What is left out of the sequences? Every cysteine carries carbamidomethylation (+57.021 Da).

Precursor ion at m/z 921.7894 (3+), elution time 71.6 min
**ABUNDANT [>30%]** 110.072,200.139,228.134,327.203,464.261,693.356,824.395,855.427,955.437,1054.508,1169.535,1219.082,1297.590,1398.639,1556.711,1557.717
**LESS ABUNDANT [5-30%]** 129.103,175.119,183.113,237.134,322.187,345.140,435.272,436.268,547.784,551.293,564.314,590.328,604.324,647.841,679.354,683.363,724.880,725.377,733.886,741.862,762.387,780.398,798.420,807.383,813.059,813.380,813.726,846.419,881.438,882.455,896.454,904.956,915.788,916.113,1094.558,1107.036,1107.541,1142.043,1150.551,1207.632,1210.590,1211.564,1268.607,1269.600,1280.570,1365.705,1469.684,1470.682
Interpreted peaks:
* 110.07 = Imm-H
* 175.12 = y1
* 200.14 = a2
* 228.13 = b2
* 237.13 = internal-VH
* 322.19 = y2
* 327.20 = b3
* 345.14 = internal-TQD
* 435.27 = y3
* 436.27 = a4
* 464.26 = b4
* 547.78 = b11^2
* 551.29 = b5
* 564.31 = y4
* 604.32 = b12^2
* 647.84 = b13^2
* 679.35 = b7
* 683.36 = b14^2
* 693.36 = y5
* 724.88 = b15-18^2
* 725.38 = b15-17^2
* 733.89 = b15^2
* 762.39 = b8-18
* 780.40 = b8
* 813.06 = y22^3
* 824.40 = y6
* 846.42 = b17-18^2
* 855.43 = b17^2
* 896.45 = b18-17^2
* 904.96 = b18^2
* 915.79 = prec-18^3
* 916.11 = prec-17^3
* 955.44 = y7
* 1054.51 = y8
* 1094.56 = b11
* 1107.04 = y20^2
* 1107.54 = y20^2+i
* 1142.04 = y21-17^2
* 1150.55 = y21^2
* 1169.54 = y9
* 1207.63 = b12
* 1219.08 = y22^2
* 1268.61 = y23^2
* 1280.57 = y10-17
* 1297.59 = y10
* 1365.71 = b14
* 1398.64 = y11
* 1469.68 = y12
* 1470.68 = y12+i
* 1556.71 = y13
* 1557.72 = y13+i
Ranked matches: {"NLVHSGATKGEISATQDVMMEEIFR": "99%"}
Formula: C117H191N33O40S2
Theoretical neutral mass: 2762.3368 Da
Precursor error: +3.5 ppm
Matched intensity: 90%
Backbone bonds with an ion: 20 of 24
From protein: Bleomycin hydrolase (BLMH, Q13867)
Protein positions: 194-218
Protein's organism: Homo sapiens
Neutral mass: 2762.346 Da

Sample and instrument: The sample originates from Homo sapiens. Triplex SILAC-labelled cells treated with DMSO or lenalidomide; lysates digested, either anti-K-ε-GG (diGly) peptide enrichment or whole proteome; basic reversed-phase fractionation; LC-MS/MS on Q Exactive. The sample: extract: whole proteome; method: triplex SILAC (light/medium/heavy), basic reversed-phase fractionation, Q Exactive; silac mix: light DMSO, medium lenalidomide 1 uM, heavy lenalidomide 10 uM; fraction: 07. The protease used was trypsin. Fragmentation mode: HCD.